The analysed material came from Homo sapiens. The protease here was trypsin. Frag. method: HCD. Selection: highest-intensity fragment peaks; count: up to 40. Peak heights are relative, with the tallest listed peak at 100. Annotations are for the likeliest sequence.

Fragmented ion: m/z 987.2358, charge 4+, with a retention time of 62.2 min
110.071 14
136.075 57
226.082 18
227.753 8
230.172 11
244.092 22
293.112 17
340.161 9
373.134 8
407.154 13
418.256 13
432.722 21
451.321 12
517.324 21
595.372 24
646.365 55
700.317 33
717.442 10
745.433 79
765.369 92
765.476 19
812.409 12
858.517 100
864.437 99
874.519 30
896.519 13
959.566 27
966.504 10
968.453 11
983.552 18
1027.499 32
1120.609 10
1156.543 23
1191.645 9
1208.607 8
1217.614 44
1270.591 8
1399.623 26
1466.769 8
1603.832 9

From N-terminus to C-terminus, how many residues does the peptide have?
31 amino acid residues.

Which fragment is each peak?
b6 864.437, b5 765.369, imm(Y) 136.075, y20++ 1217.614, b7 1027.499, b10 1399.623, y3 595.372, b8 1156.543, internal EN 244.092, y5 765.476, internal EN-H2O 226.082, y7 983.552, internal YE 293.112, imm(H) 110.071, y6 896.519, internal YEN 407.154, y1 451.321, y15++ 966.504, y8 1120.609, internal PGGQ 340.161, y12 1603.832, y9 1191.645, y11 1466.769, y20-H2O++ 1208.607, internal ENE 373.134, b9 1270.591

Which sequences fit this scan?
[TMTpro]-SGNSDVYENEIPGGQYTNLHFQAHSMGLGSK[TMTpro] (confident, 99%)